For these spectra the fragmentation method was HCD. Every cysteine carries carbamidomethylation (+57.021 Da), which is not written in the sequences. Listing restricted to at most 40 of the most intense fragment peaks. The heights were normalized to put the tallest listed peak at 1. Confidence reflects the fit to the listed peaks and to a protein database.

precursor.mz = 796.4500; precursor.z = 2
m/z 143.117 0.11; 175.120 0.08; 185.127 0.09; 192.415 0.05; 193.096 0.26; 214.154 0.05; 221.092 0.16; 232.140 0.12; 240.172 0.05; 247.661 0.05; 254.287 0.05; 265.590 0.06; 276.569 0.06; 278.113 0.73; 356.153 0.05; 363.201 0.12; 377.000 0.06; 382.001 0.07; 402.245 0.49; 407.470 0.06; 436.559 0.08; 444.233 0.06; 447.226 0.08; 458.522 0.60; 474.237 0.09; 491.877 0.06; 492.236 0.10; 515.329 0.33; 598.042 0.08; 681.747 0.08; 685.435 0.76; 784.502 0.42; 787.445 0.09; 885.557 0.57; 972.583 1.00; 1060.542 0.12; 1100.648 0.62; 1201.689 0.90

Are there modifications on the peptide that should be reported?
No modification to report.

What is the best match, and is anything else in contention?
GYGLTQSTVGIIGLGR
How sure: probable

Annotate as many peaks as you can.
y1 175.120
y2 232.140
y4 402.245
y5 515.329
y7 685.435
y8 784.502
y9 885.557
y10 972.583
y11 1100.648
y12 1201.689
b2 221.092
b3 278.113
b5-H2O 474.237
b11-NH3 1060.542
a2 193.096
precursor-H2O^2 787.445